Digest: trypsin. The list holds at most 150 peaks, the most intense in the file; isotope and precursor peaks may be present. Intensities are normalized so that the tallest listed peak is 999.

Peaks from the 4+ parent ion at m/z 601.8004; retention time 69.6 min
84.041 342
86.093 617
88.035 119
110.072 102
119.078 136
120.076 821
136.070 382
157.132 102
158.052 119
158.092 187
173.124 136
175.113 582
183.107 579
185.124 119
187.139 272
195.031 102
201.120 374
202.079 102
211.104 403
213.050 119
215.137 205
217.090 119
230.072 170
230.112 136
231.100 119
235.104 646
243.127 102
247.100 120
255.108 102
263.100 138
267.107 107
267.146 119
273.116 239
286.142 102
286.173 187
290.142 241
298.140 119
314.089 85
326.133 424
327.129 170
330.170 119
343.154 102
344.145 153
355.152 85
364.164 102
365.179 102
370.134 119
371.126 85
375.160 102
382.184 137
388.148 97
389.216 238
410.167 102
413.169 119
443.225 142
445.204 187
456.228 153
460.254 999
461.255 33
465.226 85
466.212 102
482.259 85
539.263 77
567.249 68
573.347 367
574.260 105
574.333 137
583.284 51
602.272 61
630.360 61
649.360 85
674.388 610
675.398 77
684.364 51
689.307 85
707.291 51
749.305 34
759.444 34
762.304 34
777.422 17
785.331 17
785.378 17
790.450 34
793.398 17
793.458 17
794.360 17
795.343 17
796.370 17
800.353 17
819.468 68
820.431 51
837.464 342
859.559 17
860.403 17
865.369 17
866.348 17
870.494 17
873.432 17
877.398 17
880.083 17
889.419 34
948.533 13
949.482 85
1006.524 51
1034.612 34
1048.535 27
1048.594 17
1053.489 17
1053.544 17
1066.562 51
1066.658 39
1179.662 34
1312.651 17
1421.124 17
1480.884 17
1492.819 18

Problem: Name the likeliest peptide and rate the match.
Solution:
- EVDFFSIGTNDLTQYTLAVDR | secure

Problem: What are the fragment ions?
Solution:
158.092 y1-17
175.113 y1
201.120 a2
211.104 b2-18
273.116 y2-17
286.142 int AVD
286.173 int TLA
290.142 y2
326.133 b3-18
330.170 int DLT
344.145 b3
364.164 int FFS-18
382.184 int FFS
388.148 int GTND
389.216 y3
410.167 int DFF
443.225 y4-17
460.254 y4
461.255 y4 isotope
573.347 y5
674.388 y6
675.398 y6 isotope
707.291 b6-18
819.468 y7-18
820.431 y7-17
837.464 y7
877.398 b8-18
1048.535 y9-18
1066.562 y9
1179.662 y10

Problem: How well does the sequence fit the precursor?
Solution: theoretical_mz=601.7971; error=+5.4 ppm.

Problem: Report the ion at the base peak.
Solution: m/z 460.254 is identified as y4, representing the last 4 residues (AVDR), charge 1+.